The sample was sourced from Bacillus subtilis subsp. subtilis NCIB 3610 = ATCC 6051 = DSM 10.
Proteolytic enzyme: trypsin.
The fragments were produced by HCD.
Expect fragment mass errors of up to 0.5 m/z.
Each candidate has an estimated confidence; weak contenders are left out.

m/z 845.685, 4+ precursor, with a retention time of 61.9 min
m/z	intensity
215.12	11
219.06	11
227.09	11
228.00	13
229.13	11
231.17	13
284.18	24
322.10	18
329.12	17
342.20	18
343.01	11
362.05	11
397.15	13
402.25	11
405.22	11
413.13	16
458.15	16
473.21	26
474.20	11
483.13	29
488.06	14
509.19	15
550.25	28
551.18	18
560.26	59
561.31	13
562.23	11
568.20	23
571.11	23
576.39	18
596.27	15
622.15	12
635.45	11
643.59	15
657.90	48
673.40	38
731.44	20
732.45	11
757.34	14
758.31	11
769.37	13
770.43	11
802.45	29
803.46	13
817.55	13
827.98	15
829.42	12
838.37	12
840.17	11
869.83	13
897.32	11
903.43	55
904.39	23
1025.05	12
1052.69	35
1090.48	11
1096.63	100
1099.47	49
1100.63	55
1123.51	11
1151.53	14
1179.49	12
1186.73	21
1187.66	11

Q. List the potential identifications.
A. AVLLIHDM[Oxidation]QNYFVDAFTAGASPVTELSANIR - 0.99

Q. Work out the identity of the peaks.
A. 284.18 is b3, 402.25 is y3, 473.21 is y4, 474.20 is y4 13C, 550.25 is y10++, 560.26 is y5, 561.31 is y5 13C, 576.39 is b10++, 657.90 is b11++ or y13++, 673.40 is y6, 731.44 is b12++, 802.45 is y7, 803.46 is y7 13C, 817.55 is y16++, 838.37 is b14++, 903.43 is y8, 904.39 is y8 13C, 1099.47 is y10, 1151.53 is b10, 1186.73 is y11, 1187.66 is y11 13C